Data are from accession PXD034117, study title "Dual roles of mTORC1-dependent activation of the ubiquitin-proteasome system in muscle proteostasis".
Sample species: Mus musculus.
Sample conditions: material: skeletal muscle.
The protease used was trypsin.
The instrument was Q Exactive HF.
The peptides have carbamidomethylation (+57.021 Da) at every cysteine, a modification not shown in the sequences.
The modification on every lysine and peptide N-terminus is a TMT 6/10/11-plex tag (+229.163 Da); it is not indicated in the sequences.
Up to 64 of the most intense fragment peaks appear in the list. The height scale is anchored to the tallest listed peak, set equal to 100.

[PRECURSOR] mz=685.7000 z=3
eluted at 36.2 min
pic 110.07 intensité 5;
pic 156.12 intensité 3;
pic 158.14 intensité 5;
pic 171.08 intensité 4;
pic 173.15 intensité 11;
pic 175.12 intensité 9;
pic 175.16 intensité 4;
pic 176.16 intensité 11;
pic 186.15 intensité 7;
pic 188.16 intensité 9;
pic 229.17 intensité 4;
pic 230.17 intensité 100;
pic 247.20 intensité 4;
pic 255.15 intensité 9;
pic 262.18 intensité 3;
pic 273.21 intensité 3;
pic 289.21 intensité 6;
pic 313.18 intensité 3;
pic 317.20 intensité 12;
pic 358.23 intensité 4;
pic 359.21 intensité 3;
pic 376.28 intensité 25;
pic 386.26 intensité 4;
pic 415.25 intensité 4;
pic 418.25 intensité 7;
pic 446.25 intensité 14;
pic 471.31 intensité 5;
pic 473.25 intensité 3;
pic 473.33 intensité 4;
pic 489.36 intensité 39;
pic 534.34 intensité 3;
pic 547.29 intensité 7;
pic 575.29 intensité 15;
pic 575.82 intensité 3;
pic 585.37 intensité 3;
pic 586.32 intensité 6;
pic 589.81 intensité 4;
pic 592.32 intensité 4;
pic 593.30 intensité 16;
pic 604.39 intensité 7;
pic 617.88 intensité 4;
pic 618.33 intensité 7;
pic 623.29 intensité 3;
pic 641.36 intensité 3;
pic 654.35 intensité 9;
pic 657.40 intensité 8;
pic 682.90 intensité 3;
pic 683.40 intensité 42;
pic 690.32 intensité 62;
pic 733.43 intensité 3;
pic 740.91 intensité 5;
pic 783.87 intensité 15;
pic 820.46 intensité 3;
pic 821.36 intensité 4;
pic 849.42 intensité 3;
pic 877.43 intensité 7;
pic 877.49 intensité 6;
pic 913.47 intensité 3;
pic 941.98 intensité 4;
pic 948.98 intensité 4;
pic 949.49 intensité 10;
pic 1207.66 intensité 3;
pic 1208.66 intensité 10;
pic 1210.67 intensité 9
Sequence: SEEDMKGSEDLK
Match confidence: 90%
PTMs: only the fixed ones
Monoisotopic mass: 2054.0810 Da
Precursor mass error: -1.4 ppm
Backbone bonds with an ion: 11 of 11
Protein: Myoglobin (Mb, P04247)
Residues: 52-63
Marked peaks:
pic 110.07 intensité 5 = none;
pic 156.12 intensité 3 = none;
pic 158.14 intensité 5 = none;
pic 171.08 intensité 4 = none;
pic 173.15 intensité 11 = none;
pic 175.12 intensité 9 = none;
pic 175.16 intensité 4 = none;
pic 176.16 intensité 11 = none;
pic 186.15 intensité 7 = none;
pic 188.16 intensité 9 = none;
pic 229.17 intensité 4 = none;
pic 230.17 intensité 100 = cleaved tag;
pic 247.20 intensité 4 = none;
pic 255.15 intensité 9 = none;
pic 262.18 intensité 3 = none;
pic 273.21 intensité 3 = none;
pic 289.21 intensité 6 = a1;
pic 313.18 intensité 3 = none;
pic 317.20 intensité 12 = b1;
pic 358.23 intensité 4 = none;
pic 359.21 intensité 3 = none;
pic 376.28 intensité 25 = y1;
pic 386.26 intensité 4 = none;
pic 415.25 intensité 4 = none;
pic 418.25 intensité 7 = a2;
pic 446.25 intensité 14 = b2;
pic 471.31 intensité 5 = none;
pic 473.25 intensité 3 = none;
pic 473.33 intensité 4 = none;
pic 489.36 intensité 39 = y2;
pic 534.34 intensité 3 = none;
pic 547.29 intensité 7 = a3;
pic 575.29 intensité 15 = b3;
pic 575.82 intensité 3 = none;
pic 585.37 intensité 3 = none;
pic 586.32 intensité 6 = none;
pic 589.81 intensité 4 = b6++;
pic 592.32 intensité 4 = none;
pic 593.30 intensité 16 = none;
pic 604.39 intensité 7 = y3;
pic 617.88 intensité 4 = y7++;
pic 618.33 intensité 7 = none;
pic 623.29 intensité 3 = none;
pic 641.36 intensité 3 = none;
pic 654.35 intensité 9 = none;
pic 657.40 intensité 8 = none;
pic 682.90 intensité 3 = none;
pic 683.40 intensité 42 = y8++;
pic 690.32 intensité 62 = b4;
pic 733.43 intensité 3 = y4;
pic 740.91 intensité 5 = y9++;
pic 783.87 intensité 15 = b10++;
pic 820.46 intensité 3 = y5;
pic 821.36 intensité 4 = b5;
pic 849.42 intensité 3 = none;
pic 877.43 intensité 7 = none;
pic 877.49 intensité 6 = none;
pic 913.47 intensité 3 = none;
pic 941.98 intensité 4 = none;
pic 948.98 intensité 4 = none;
pic 949.49 intensité 10 = none;
pic 1207.66 intensité 3 = none;
pic 1208.66 intensité 10 = none;
pic 1210.67 intensité 9 = none